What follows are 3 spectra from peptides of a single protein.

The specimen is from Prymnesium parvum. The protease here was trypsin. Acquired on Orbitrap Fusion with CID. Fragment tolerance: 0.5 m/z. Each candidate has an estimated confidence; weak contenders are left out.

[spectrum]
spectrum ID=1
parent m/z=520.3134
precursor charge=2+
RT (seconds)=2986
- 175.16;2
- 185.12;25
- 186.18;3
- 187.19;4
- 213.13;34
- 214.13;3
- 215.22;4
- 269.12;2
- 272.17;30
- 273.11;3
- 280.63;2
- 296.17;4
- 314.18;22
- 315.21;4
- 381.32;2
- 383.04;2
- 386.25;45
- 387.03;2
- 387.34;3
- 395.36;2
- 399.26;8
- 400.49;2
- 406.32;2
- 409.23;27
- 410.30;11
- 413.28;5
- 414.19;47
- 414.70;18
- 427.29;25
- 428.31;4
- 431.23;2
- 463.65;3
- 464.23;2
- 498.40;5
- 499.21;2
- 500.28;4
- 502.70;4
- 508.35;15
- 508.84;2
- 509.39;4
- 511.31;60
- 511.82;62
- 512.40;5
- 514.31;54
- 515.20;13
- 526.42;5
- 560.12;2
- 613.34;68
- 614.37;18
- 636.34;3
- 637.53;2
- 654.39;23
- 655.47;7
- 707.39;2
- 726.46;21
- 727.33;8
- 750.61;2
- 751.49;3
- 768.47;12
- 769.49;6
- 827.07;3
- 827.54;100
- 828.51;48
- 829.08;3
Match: LVTIVQNPR
Confidence: 0.99
Alternatives: none close
What each peak is:
827.54: y7
613.34: y5
511.31: precursor-18^2
514.31: y4
828.51: y7 isotope
414.19: y7^2
386.25: y3
213.13: b2
272.17: y2
409.23: b4-18
427.29: b4
185.12: a2
654.39: b6
314.18: b3
726.46: y6
614.37: y5 isotope
508.35: b5-18
515.20: y4 isotope
768.47: b7
410.30: b4-18 isotope
727.33: y6 isotope
399.26: a4
655.47: b6 isotope
769.49: b7 isotope
498.40: a5
526.42: b5
428.31: b4 isotope
296.17: b3-18
636.34: b6-18
751.49: b7-17
175.16: y1

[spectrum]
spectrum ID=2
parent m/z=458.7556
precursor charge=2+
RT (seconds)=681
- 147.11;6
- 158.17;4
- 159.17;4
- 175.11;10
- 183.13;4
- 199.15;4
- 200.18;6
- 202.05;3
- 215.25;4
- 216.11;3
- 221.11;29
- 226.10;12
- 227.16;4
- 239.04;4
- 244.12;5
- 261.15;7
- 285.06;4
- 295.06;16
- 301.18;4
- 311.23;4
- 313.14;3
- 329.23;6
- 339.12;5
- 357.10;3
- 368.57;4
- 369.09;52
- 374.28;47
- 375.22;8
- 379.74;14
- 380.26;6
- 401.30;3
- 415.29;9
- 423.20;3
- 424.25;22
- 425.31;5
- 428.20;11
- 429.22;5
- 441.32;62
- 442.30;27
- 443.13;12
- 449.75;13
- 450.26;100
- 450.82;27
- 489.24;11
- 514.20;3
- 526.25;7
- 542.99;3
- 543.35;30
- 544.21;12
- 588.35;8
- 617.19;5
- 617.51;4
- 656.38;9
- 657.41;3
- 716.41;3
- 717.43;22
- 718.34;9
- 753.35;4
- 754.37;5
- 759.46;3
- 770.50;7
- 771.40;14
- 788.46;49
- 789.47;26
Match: KAEVDLNK
Confidence: 0.99
Alternatives: none close
What each peak is:
788.46: y7
374.28: y3
543.35: b5
789.47: y7 isotope
717.43: y6
771.40: y7-17
449.75: precursor-18^2
544.21: b5 isotope
428.20: b4
489.24: y4
718.34: y6 isotope
656.38: b6
375.22: y3 isotope
588.35: y5
261.15: y2
526.25: b5-17
200.18: b2
329.23: b3
147.11: y1
244.12: y2-17
753.35: b7-17
183.13: b2-17
301.18: a3
311.23: b3-18
657.41: b6 isotope

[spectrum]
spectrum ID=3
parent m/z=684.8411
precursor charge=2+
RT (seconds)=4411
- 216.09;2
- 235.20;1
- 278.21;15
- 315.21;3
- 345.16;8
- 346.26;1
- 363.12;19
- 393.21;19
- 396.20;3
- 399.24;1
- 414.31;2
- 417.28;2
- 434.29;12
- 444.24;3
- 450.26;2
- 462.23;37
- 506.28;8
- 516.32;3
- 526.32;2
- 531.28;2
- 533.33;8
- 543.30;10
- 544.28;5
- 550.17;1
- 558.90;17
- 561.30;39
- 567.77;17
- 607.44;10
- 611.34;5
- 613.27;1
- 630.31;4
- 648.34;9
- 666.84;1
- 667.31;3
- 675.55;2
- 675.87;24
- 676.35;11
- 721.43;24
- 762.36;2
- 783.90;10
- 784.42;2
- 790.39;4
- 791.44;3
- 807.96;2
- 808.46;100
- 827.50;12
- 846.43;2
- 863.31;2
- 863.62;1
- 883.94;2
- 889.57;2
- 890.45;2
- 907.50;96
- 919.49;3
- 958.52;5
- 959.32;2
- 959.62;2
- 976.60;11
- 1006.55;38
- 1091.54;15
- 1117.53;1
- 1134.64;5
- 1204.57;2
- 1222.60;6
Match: FSQVVSNTLDMK
Confidence: 0.99
Alternatives: none close
What each peak is:
808.46: y7
907.50: y8
561.30: b5
1006.55: y9
462.23: b4
675.87: precursor-18^2
721.43: y6
393.21: y3
363.12: b3
558.90: y10-18^2
567.77: y10^2
1091.54: b10
278.21: y2
434.29: a4
976.60: b9
543.30: b5-18
607.44: y5
648.34: b6
345.16: b3-18
533.33: a5
506.28: y4
1222.60: b11
958.52: b9-18
1134.64: y10
611.34: y11^2
630.31: b6-18
790.39: y7-18
444.24: b4-18
863.31: b8
889.57: y8-18
846.43: b8-17

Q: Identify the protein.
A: 40S ribosomal protein S18 (AB1Y20_019930, A0AB34JVX1).

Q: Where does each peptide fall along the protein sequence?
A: KAEVDLNK (48-55), LVTIVQNPR (68-76), FSQVVSNTLDMK (96-107).

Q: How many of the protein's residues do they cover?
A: The protein has 154 residues and they cover 29 of them (19%).